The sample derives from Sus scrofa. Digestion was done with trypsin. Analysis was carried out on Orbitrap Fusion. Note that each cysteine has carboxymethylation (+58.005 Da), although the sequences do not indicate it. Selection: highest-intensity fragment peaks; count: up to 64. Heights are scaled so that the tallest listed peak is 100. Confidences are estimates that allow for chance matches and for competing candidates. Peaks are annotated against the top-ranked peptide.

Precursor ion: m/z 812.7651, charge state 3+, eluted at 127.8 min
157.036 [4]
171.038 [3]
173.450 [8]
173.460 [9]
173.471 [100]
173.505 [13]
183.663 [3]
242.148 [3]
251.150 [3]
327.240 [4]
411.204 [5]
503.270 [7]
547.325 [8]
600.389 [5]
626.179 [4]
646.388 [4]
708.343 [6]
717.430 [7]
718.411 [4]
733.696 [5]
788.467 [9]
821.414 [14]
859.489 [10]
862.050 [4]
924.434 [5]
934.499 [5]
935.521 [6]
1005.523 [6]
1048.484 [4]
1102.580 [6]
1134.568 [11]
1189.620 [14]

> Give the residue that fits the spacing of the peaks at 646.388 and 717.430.
A difference of 71.042 is observed; it matches alanine (A), residue mass 71.037.

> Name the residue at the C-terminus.
Lysine, K.

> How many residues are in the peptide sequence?
It has 22 residues.

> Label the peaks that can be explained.
y4+ 547.325, y5+ 646.388, y6+ 717.430, y7+ 788.467, y8+ 859.489, y10+ 1102.580, y11+ 1189.620, b2+ 251.150, b6+ 708.343, b7+ 821.414, b7++ 411.204, b8+ 934.499, b9+ 1005.523, b9++ 503.270, b10+ 1134.568, internal AAV 242.148

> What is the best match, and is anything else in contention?
LHEEAQLLAELSDQAAAVTWLK
Certainty: almost certain, 99%